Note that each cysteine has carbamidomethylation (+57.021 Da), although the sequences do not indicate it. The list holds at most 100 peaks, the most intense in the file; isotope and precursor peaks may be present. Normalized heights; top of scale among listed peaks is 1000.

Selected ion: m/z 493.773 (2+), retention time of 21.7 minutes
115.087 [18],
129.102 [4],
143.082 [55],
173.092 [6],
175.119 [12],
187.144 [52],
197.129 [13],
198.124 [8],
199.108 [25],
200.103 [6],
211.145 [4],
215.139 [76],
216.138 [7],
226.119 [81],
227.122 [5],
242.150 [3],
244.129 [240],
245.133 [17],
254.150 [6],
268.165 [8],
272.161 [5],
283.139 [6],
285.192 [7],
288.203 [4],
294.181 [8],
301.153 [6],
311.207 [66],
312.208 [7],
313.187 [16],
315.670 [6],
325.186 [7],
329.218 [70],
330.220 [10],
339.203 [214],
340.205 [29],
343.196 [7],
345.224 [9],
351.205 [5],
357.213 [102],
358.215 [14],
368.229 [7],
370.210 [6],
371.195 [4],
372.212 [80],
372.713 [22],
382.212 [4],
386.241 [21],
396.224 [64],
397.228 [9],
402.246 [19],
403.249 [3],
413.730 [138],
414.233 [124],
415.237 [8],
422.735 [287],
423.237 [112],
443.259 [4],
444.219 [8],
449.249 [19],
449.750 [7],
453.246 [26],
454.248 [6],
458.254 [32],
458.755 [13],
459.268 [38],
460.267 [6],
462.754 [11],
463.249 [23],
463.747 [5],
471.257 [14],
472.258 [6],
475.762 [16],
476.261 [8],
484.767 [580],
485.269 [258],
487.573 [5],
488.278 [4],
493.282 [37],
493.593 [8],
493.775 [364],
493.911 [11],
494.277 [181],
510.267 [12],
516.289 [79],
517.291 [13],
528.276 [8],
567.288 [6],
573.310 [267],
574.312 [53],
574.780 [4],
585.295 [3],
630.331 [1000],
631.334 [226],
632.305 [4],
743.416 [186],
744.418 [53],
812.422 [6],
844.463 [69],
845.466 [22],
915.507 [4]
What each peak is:
175.119: y1 +R
288.203: y2 +L
345.224: y3 +G
402.246: y4 +G
459.268: y5 +G
516.289: y6 +G
573.310: y7 +G
630.331: y8 +G
315.670: y8++
743.416: y9 +L
372.212: y9++
844.463: y10 +T
422.735: y10++
915.507: y11 +A
458.254: y11++
143.082: b2 +AA
244.129: b3 +T
357.213: b4 +L
471.257: b6 +GG
528.276: b7 +G
585.295: b8 +G
812.422: b11 +GGL
413.730: y10-H2O++
449.249: y11-H2O++
226.119: b3-H2O
339.203: b4-H2O
396.224: b5-H2O
453.246: b6-H2O
510.267: b7-H2O
567.288: b8-H2O
115.087: a2
329.218: a4
443.259: a6
484.767: p-H2O++
493.775: p++
173.092: internal-AT
187.144: internal-TL-CO
197.129: internal-TL-H2O
215.139: internal-TL
254.150: internal-TLG-H2O
272.161: internal-TLG
343.196: internal-ATLG
227.122: b3-H2O isotope
245.133: b3 isotope
330.220: a4 isotope
340.205: b4-H2O isotope
358.215: b4 isotope
372.713: y9++ isotope
397.228: b5-H2O isotope
403.249: y4 isotope
414.233: y10-H2O++ isotope
423.237: y10++ isotope
449.750: y11-H2O++ isotope
454.248: b6-H2O isotope
458.755: y11++ isotope
460.267: y5 isotope
472.258: b6 isotope
485.269: p-H2O++ isotope
494.277: p++ isotope
517.291: y6 isotope
574.312: y7 isotope
631.334: y8 isotope
744.418: y9 isotope
845.466: y10 isotope
Proposed sequence: AATLGGGGGGLR - very high, 99%
Modified residues: none; Intensity explained: 93%; Bond coverage: 11 of 11; Observed mass: 985.531 Da; Order not fixed by the main ion series: none

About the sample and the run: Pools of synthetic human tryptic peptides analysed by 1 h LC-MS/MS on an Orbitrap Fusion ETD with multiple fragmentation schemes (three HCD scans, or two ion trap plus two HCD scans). Sample conditions: run type: standard. Fragmentation method: HCD. No biological sample was used; the peptides were synthesised.